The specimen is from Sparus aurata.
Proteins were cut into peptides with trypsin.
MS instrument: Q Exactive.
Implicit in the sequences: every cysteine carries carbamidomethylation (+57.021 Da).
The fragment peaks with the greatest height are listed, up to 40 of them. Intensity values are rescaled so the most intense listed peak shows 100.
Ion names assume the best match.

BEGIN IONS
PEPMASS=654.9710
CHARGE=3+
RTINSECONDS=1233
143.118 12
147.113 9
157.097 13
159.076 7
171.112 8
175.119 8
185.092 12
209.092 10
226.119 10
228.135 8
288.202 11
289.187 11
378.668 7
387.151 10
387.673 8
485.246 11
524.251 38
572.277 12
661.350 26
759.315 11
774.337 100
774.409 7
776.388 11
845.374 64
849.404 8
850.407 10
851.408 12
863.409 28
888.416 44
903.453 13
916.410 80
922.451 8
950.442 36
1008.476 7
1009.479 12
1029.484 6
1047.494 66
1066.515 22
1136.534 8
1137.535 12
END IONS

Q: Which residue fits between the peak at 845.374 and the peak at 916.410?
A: The peaks are 71.036 apart, matching alanine (A) with residue mass 71.037.

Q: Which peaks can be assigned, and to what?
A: y1 (147.113); y3 (289.187); y7 (661.350); y9 (863.409); y10 (950.442); y11 (1047.494); y11^2+ (524.251); b5 (485.246); b6 (572.277); b8 (774.337); b8^2+ (387.673); b9 (845.374); b10 (916.410); y11-18 (1029.484); b8-18^2+ (378.668); a10 (888.416); int. PS-28 (157.097); int. PS (185.092); int. PSSD (387.151)

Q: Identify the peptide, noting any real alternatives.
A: RAEAGSSDAAPSSDGSLDAAK (99%)

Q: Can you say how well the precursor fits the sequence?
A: Taking 654.9715 as the calculated m/z, the error equals -0.7 ppm.